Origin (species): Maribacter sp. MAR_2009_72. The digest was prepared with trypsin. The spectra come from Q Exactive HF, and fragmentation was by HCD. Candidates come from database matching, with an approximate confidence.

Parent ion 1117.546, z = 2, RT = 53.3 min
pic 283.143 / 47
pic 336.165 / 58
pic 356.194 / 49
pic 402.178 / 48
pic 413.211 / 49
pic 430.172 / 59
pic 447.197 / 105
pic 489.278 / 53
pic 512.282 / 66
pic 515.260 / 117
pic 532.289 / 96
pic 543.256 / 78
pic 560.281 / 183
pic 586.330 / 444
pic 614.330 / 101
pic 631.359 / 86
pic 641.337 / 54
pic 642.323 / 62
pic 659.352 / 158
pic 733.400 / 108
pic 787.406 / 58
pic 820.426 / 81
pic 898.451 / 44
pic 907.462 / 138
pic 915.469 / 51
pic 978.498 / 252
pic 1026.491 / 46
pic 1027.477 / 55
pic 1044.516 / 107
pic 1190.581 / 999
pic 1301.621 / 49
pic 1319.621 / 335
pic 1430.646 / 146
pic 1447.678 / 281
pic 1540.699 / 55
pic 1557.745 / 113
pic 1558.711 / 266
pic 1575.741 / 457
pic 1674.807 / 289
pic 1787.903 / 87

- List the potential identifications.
  1) FGGGQLVQQEPDASSFPSGGIR, probability 99%

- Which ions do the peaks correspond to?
    1190.581 y12
  1575.741 y15
  586.330 y6
  1319.621 y13
  1674.807 y16
  1447.678 y14
  1558.711 y15-NH3
  978.498 y10
  560.281 b6
  659.352 b7
  1430.646 y14-NH3
  907.462 y9
  1557.745 y15-H2O
  733.400 y7
  1044.516 b10
  447.197 b5
  532.289 a6
  1787.903 y17
  631.359 a7
  820.426 y8
  543.256 b6-NH3
  642.323 b7-NH3
  430.172 b5-NH3
  787.406 b8
  1027.477 b10-NH3
  641.337 b7-H2O
  489.278 y5
  915.469 b9
  1301.621 y13-H2O
  356.194 internal-VQQ
  1026.491 b10-H2O
  898.451 b9-NH3

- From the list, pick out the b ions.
  b5, b6, b7, b8, b9 and b10.

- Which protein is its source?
  Glutamine synthetase (SAMN05192545_2333, A0ABY0UMA8, Maribacter dokdonensis), residues 117 to 138 (shared; other genes: 3).